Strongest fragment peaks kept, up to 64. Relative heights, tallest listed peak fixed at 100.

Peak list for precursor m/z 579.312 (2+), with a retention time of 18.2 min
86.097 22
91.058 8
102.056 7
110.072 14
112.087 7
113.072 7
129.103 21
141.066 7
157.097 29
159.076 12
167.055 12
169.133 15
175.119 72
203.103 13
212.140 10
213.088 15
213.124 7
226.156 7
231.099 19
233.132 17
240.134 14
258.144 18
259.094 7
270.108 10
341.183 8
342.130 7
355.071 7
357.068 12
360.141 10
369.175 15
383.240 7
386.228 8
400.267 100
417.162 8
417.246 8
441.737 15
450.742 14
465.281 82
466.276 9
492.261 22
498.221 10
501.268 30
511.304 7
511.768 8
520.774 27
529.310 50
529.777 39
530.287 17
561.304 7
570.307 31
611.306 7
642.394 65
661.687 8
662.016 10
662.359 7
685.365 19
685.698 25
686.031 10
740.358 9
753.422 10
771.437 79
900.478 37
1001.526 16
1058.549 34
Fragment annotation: Imm-L/I at 86.10, Imm-E at 102.06, Imm-R-NH3 at 112.09, a2 at 129.10, internal GT-H2O at 141.07, b2 at 157.10, internal GT at 159.08, y1 at 175.12, internal TE-CO at 203.10, internal TE-H2O at 213.09, internal PK at 226.16, internal TE at 231.10, b3-H2O at 240.13, b3 at 258.14, internal EE at 259.09, internal TEE-H2O at 342.13, internal TEE at 360.14, b4-H2O at 369.18, y3-NH3 at 383.24, y3 at 400.27, internal GTEE at 417.16, y7-H2O++ at 441.74, y7++ at 450.74, b9++ at 492.26, b5-H2O at 498.22, y8++ at 501.27, y4-H2O at 511.30, y9-H2O++ at 520.77, y4 at 529.31, y9++ at 529.78, parent-H2O++ at 570.31, b6-H2O at 611.31, y5 at 642.39, y6-H2O at 753.42, y6 at 771.44, y7 at 900.48, y8 at 1001.53, y9 at 1058.55
Call: VGTEELEPKR 0.99
Chemical formula: C49H84N14O18 | Calculated mass: 1156.6088 Da | Share of listed intensity explained: 72% | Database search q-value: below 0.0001 | Protein: Glycosyl transferase (FRAAL1901, Q0RPI0)

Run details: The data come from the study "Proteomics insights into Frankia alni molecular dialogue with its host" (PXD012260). The specimen is from Frankia alni ACN14a. Sample conditions: strain: ACN14a. Peptides were produced with trypsin as the protease. Spectra from Q Exactive.